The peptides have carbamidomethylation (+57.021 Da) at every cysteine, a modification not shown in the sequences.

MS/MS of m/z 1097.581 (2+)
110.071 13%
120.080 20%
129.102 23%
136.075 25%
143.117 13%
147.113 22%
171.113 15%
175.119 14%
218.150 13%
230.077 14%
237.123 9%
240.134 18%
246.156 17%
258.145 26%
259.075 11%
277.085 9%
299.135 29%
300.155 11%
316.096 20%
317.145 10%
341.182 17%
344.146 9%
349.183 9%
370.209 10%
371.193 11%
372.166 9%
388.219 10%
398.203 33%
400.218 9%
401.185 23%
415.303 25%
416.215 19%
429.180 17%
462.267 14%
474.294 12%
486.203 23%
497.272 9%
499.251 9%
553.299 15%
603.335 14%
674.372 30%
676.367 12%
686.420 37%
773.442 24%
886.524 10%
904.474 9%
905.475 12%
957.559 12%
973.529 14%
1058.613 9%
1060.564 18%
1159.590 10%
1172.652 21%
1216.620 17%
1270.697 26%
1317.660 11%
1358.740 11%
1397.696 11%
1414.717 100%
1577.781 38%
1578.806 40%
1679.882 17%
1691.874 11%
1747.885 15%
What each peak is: 147.113 [y1 +K]; 218.150 [y2 +A]; 474.294 [y4 +E[Methyl]L]; 603.335 [y5 +E]; 674.372 [y6 +A]; 773.442 [y7 +V]; 886.524 [y8 +I]; 957.559 [y9 +A]; 1058.613 [y10 +T]; 1172.652 [y11 +N]; 1358.740 [y13 +SV]; 1679.882 [y16 +TYG]; 258.145 [b3 +VSA]; 416.215 [b5 +TG]; 129.102 [y1-H2O]; 240.134 [b3-H2O]; 341.182 [b4-H2O]; 398.203 [b5-H2O]; 497.272 [b6-H2O]; 388.219 [a5]; 300.155 [internal VAE]; 317.145 [internal SATG]; 344.146 [internal AEE[Methyl]]; 400.218 [internal NTAI]; 136.075 [Y immonium]
Rank 1: VSATGVTYGSVNTAIVAEE[Methyl]LAK - good, 85%
Chemical formula: C96H160N24O34
Calculated monoisotopic mass: 2193.1529 Da
Explained intensity: 36%
Backbone bonds with an ion: 14 of 21
Protein: Large ribosomal subunit protein bL9 (rplI, A0A2D3LKJ2)
Location: 83-104
Taxon: Prevotella intermedia
Observed mass: 2193.147 Da

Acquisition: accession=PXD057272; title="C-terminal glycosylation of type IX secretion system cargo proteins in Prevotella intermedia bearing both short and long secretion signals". The sample was obtained from Prevotella intermedia ATCC 25611 = DSM 20706. Proteins were proteolysed with trypsin. Data were collected on Orbitrap Fusion Lumos.